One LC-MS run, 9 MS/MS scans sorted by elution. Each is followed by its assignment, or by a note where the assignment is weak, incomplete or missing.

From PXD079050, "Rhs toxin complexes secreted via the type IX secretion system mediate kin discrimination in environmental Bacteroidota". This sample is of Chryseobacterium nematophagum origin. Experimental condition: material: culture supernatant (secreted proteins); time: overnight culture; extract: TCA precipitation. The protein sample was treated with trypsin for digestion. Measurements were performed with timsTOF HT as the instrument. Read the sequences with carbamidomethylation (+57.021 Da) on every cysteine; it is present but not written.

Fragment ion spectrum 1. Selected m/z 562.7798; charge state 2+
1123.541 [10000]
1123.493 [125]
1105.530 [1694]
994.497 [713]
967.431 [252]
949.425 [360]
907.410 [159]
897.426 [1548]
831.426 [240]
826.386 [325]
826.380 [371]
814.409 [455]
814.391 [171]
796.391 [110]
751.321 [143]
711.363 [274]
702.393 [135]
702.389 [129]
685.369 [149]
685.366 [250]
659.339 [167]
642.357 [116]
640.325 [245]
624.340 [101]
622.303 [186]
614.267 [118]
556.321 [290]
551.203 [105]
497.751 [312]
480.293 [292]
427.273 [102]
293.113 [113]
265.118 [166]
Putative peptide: NIADACPVHK (probable, 90%)
Molecular formula: C47H77N15O15S
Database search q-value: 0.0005
Peak identities:
480.293,y4
640.325,y5
711.363,y6
826.386,y7
897.426,y8
Probably co-isolated: EYEEELRR, 2+, precursor 562.28. Ions: b2 293.113, b4 551.203, y5 702.389, b7 949.425, y7 994.497

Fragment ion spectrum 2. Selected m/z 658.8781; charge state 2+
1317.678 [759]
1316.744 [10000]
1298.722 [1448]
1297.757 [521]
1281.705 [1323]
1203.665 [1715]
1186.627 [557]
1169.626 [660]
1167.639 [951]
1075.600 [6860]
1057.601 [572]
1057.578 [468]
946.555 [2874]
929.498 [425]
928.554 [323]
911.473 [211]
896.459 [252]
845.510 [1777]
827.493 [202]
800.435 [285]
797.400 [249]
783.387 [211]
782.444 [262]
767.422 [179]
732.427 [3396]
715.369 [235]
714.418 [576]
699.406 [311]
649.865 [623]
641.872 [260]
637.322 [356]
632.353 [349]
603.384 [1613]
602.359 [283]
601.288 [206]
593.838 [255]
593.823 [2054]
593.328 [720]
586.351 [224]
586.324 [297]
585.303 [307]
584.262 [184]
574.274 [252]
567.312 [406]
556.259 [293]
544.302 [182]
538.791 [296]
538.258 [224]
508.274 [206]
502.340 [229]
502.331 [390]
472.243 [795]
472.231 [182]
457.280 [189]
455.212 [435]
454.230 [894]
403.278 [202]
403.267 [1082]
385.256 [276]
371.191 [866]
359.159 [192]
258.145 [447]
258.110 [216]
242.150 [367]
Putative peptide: LQETIETVKQK (secure, 99%)
Molecular formula: C57H101N15O20
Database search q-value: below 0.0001
Peak identities:
403.267,y3
502.331,y4
603.384,y5
732.427,y6
845.510,y7
946.555,y8
1075.600,y9
1203.665,y10
242.150,b2
371.191,b3
472.243,b4
258.145,y2-NH3
385.256,y3-H2O
586.351,y5-NH3
714.418,y6-H2O
827.493,y7-H2O
928.554,y8-H2O
1057.578,y9-H2O
1186.627,y10-NH3
593.328,y10-H2O++
593.823,y10-NH3++
454.230,b4-H2O
455.212,b4-NH3
567.312,b5-H2O
797.400,b7-H2O
896.459,b8-H2O
649.865,precursor-H2O++
1316.744,precursor
258.110,int QE
359.159,int QET
457.280,int TVKQ

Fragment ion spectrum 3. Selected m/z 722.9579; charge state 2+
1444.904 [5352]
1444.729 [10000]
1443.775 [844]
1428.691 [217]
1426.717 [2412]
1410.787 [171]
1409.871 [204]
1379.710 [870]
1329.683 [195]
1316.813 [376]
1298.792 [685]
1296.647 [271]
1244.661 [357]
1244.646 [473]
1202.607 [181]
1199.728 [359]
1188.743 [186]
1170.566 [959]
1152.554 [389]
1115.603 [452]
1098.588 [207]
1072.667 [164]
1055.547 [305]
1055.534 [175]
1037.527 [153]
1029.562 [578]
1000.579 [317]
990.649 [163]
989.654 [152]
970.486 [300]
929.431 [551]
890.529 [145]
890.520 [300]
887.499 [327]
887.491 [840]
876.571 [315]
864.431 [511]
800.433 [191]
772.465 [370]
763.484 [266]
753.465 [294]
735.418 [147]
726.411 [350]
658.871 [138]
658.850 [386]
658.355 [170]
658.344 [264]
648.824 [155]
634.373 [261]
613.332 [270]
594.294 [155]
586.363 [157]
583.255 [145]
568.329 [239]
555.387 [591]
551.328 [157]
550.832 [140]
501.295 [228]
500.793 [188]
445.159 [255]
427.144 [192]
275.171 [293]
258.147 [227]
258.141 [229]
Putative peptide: KQAQIIAHPLVVK (probable, 90%)
Molecular formula: C67H117N19O16
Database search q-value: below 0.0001
Peak identities:
555.387,y5
763.484,y7
876.571,y8
989.654,y9
1188.743,y11
1316.813,y12
753.465,b7
890.520,b8
550.832,b10++
1199.728,b11
1298.792,b12
586.363,y11-NH3++
551.328,b5-H2O
1444.904,precursor
990.649,y9 iso1

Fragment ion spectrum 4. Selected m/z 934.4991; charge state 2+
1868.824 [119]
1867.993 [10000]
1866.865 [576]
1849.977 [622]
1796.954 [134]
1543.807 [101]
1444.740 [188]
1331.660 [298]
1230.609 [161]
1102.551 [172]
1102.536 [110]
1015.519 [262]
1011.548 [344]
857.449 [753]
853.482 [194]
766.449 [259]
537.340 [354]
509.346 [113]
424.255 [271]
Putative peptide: APGVVITQSGTPGNEATIR (probable, 90%)
Molecular formula: C79H134N24O28
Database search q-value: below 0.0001
Peak identities:
857.449,y8
1015.519,y10
1102.551,y11
1230.609,y12
1331.660,y13
1444.740,y14
1543.807,y15
1796.954,y18
424.255,b5
537.340,b6
766.449,b8
853.482,b9
1011.548,b11
509.346,a6
1867.993,precursor

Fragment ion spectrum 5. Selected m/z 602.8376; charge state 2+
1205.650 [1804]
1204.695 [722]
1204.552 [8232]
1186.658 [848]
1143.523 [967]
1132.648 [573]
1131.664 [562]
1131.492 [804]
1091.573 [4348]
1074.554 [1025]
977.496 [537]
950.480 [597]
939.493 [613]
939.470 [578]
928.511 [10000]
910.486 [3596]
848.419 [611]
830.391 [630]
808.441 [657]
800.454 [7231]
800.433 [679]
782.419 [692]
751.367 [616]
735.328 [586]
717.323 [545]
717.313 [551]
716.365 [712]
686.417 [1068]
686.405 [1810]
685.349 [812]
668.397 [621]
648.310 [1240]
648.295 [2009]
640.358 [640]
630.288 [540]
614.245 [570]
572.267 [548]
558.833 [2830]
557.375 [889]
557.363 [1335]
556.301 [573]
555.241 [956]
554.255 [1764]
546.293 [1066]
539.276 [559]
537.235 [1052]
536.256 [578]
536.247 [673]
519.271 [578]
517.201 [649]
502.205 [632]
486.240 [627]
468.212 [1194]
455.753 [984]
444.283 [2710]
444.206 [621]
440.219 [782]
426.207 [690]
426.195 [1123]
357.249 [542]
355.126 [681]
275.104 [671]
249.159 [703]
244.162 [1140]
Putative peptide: IYQNEISLPK (secure, 99%)
Molecular formula: C55H89N13O17
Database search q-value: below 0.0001
Peak identities:
244.162,y2
357.249,y3
444.283,y4
557.363,y5
686.405,y6
800.454,y7
928.511,y8
1091.573,y9
546.293,y9++
648.295,b5
848.419,b7
668.397,y6-H2O
910.486,y8-H2O
455.753,y8-H2O++
1074.554,y9-NH3
630.288,b5-H2O
830.391,b7-H2O
249.159,a2
444.206,int NEIS

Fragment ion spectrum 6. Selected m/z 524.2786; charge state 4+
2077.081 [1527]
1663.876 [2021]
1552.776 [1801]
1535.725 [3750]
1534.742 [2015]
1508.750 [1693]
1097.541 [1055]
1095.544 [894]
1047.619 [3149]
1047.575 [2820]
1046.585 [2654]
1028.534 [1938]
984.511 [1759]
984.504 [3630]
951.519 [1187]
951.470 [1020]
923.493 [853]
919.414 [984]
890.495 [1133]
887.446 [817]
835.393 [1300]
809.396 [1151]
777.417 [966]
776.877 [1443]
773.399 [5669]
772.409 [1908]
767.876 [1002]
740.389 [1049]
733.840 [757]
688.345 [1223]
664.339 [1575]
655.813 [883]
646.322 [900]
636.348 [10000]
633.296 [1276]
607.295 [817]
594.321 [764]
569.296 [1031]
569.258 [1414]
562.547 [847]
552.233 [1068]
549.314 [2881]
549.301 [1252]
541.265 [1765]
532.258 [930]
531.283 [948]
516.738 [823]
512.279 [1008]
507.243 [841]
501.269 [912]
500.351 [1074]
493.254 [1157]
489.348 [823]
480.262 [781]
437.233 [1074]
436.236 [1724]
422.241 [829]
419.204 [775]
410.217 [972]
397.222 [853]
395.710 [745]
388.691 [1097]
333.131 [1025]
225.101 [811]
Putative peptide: KWVKPEDLNPNHSLFGGR (probable, 90%)
Molecular formula: C95H144N28O26
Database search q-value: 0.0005
Peak identities:
436.236,y4
549.314,y5
636.348,y6
773.399,y7
887.446,y8
984.504,y9
1552.776,y14
776.877,y14++
419.204,y4-NH3
541.265,y10-NH3++
1534.742,y14-H2O
1535.725,y14-NH3
767.876,y14-H2O++
397.222,b3-NH3
951.470,b17-H2O++
569.258,int PEDLN

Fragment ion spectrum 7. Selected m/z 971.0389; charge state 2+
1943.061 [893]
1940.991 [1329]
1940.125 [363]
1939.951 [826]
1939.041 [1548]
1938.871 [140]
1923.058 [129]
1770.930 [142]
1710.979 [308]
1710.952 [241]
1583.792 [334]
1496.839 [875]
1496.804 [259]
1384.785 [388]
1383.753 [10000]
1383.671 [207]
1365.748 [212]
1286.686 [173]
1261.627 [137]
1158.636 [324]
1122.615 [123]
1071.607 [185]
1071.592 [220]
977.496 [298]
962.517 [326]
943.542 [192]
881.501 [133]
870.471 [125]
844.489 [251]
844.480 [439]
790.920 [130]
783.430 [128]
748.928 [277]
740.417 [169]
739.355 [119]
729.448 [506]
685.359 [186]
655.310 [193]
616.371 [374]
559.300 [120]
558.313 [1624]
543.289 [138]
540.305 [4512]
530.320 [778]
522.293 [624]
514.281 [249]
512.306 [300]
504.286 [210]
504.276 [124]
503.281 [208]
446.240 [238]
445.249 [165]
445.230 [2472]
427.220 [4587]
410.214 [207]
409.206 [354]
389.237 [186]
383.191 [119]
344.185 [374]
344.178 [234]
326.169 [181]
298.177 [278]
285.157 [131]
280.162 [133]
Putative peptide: TEITIPQSQVDLLNELK (secure, 99%)
Molecular formula: C85H145N21O30
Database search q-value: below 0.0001
Peak identities:
389.237,y3
503.281,y4
616.371,y5
729.448,y6
844.480,y7
943.542,y8
1071.607,y9
1158.636,y10
1286.686,y11
1383.753,y12
1496.839,y13
748.928,y13++
1710.952,y15
344.185,b3
445.230,b4
558.313,b5
783.430,b7
870.471,b8
1365.748,y12-H2O
740.417,y13-NH3++
790.920,y14-NH3++
326.169,b3-H2O
427.220,b4-H2O
540.305,b5-H2O
530.320,a5
962.517,precursor-NH3++
655.310,int PQSQVD

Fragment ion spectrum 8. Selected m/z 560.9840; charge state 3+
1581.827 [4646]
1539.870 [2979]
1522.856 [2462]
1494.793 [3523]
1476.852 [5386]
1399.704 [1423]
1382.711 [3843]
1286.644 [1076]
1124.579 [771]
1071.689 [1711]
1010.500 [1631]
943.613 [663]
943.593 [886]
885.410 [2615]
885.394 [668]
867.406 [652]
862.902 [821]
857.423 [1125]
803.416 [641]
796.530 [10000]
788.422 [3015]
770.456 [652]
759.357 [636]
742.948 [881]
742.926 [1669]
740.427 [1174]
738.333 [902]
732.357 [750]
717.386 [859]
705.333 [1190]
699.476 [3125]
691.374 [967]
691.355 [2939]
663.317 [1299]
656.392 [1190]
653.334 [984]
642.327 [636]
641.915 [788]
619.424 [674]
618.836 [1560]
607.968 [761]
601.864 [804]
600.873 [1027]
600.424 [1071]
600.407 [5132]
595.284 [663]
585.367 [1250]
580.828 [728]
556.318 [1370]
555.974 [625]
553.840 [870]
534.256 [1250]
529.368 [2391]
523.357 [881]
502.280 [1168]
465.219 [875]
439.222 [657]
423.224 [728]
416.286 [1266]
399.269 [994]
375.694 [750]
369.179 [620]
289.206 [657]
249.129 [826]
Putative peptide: GFFEEKFPVALGIVK (secure, 99%)
Molecular formula: C83H125N17O20
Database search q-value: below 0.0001
Peak identities:
416.286,y4
529.368,y5
600.407,y6
699.476,y7
796.530,y8
943.593,y9
1071.689,y10
600.873,y11++
1476.852,y13
738.333,b6
885.410,b7
656.392,y12-H2O++
867.406,b7-H2O
653.334,b12-NH3++
857.423,a7
534.256,int FEEK

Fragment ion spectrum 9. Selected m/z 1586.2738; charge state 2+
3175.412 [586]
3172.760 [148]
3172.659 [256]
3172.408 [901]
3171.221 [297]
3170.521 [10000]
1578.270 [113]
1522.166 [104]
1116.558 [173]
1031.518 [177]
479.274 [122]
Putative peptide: FLNVGVNFSNQSIENYVESPGNGNIMISK (uncertain, 60%); alternatively something else (uncertain, 40%)
Peak identities:
1031.518,y19-H2O++